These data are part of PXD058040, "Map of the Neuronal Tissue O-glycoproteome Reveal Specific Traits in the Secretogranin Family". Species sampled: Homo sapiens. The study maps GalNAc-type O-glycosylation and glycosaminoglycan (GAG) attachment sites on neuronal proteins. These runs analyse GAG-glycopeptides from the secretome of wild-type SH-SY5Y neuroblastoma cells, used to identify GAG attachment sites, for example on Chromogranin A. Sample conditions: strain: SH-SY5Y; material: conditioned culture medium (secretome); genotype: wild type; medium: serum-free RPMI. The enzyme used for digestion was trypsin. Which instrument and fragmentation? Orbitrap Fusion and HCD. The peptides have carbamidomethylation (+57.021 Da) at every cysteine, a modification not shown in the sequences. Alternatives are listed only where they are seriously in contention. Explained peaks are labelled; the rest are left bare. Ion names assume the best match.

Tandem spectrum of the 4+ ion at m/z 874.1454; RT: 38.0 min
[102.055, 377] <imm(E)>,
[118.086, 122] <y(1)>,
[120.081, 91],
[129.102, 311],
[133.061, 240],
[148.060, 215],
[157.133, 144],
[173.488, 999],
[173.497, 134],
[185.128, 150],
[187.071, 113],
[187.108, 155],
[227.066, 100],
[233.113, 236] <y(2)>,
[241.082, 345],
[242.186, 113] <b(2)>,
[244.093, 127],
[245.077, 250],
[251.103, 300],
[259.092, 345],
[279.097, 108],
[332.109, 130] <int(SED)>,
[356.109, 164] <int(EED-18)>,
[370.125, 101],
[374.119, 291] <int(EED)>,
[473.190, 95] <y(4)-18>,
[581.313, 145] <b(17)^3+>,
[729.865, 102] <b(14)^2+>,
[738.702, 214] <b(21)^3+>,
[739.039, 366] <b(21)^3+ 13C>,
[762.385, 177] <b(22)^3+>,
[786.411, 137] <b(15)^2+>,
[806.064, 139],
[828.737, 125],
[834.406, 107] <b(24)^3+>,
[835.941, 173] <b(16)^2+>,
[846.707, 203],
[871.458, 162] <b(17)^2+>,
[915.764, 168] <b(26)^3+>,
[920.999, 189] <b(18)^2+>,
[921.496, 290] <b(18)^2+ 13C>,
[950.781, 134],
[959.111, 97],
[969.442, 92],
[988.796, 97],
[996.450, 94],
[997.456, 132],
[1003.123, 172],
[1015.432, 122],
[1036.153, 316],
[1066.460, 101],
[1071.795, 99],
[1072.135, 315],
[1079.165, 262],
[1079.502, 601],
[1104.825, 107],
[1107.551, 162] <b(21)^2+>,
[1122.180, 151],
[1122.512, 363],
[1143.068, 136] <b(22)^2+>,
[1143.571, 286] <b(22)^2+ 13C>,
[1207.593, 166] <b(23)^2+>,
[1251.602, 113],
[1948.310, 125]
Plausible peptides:
* LKCGSGPVHISGQHLVAVEEDAESEDEEEEDV (90%)
Molecular formula: C144H225N39O60S | Precursor mass error: +1.4 ppm | Explained intensity: 36% | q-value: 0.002 | Taxon: Homo sapiens | Neutral mass: 3492.552 Da